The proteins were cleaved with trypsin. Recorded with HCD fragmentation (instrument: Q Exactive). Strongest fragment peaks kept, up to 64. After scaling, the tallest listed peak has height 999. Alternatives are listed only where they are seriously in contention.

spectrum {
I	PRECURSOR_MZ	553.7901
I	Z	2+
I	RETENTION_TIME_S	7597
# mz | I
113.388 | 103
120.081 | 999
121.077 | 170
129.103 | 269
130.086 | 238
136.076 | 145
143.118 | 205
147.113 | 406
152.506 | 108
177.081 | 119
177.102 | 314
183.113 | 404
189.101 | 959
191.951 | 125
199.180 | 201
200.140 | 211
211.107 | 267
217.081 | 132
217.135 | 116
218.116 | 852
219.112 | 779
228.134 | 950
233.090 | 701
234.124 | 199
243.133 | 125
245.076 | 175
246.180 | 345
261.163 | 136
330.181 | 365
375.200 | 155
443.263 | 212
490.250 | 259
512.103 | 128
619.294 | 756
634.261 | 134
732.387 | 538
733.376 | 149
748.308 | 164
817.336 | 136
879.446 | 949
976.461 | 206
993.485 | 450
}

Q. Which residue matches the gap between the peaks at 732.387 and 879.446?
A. Subtraction gives 147.059, which matches the residue mass of phenylalanine (F) (147.068).

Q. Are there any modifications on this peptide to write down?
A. No modifications to list.

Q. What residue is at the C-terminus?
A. Lysine [K].

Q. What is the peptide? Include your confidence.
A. INFLEDEVK 99%

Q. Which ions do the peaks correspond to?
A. 120.081 [Imm-F], 129.103 [y1-H2O], 130.086 [y1-NH3], 147.113 [y1], 200.140 [a2], 211.107 [b2-NH3], 217.081 [int. ED-CO], 228.134 [b2], 243.133 [int. LE], 245.076 [int. ED], 246.180 [y2], 375.200 [b3], 490.250 [y4], 619.294 [y5], 732.387 [y6], 879.446 [y7], 976.461 [y8-NH3], 993.485 [y8]

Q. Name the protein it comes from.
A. Pyruvate kinase (LOC112289845, A9TCR0), residues 94 to 102; the same sequence is also encoded elsewhere (other genes: 1).

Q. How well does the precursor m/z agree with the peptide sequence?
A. The computed m/z is 553.7900; the error is therefore +0.1 ppm.